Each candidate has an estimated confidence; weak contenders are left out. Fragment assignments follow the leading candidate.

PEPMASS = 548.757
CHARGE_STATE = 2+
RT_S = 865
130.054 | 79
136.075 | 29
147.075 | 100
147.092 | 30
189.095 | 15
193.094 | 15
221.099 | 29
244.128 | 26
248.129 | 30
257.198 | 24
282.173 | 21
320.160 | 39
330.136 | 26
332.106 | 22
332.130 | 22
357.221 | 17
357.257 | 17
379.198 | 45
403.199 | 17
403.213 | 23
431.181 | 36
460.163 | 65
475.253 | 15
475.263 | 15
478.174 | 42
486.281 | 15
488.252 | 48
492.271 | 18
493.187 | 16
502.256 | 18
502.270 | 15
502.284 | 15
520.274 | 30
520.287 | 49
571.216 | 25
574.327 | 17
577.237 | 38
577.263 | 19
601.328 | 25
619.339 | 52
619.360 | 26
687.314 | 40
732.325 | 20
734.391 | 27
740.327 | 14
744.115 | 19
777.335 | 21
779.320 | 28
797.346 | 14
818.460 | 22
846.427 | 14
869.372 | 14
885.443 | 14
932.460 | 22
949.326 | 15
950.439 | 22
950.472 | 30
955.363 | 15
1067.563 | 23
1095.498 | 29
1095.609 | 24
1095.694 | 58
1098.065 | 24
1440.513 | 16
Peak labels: 147.075 is y1, 130.054 is y1-NH3, 460.163 is y4-H2O, 619.339 is b6, 478.174 is y4, 320.160 is VGY internal, 577.237 is y5, 431.181 is VDDT internal, 520.274 is b5, 248.129 is y2, 136.075 is immonium Y, 779.320 is y7-H2O, 734.391 is b7, 244.128 is SVG internal, 601.328 is b6-H2O, 950.439 is b9, 932.460 is b9-H2O, 332.106 is DDT internal, 282.173 is b3-H2O, 357.221 is b4, 493.187 is YVDD internal, 502.270 is b5-H2O, 797.346 is y7, 740.327 is y6
Candidate peptides:
  ISVGYVDDTQ - 90%
PTMs: none; Molecular formula: C47H73N11O19; Calculated mass: 1095.5084 Da; Explained intensity: 46%; Bonds covered: 7 of 9; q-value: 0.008; Neutral mass: 1095.499 Da; Order not shown by the fragments: I1-V3

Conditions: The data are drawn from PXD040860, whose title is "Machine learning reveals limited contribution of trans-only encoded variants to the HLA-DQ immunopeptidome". In terms of species, the sample is from Homo sapiens. Experimental condition: run type: fraction series; strain: IHW09004; material: HLA-homozygous B lymphoblastoid cells; medium: RPMI with 15% fetal bovine serum and sodium pyruvate; extract: HLA-DQ-bound peptides (SPVL3 antibody affinity eluate); fraction: RP-HPLC fraction 18. Enzyme: none (no digestion step). Tandem mass spectra were obtained on TripleTOF 5600.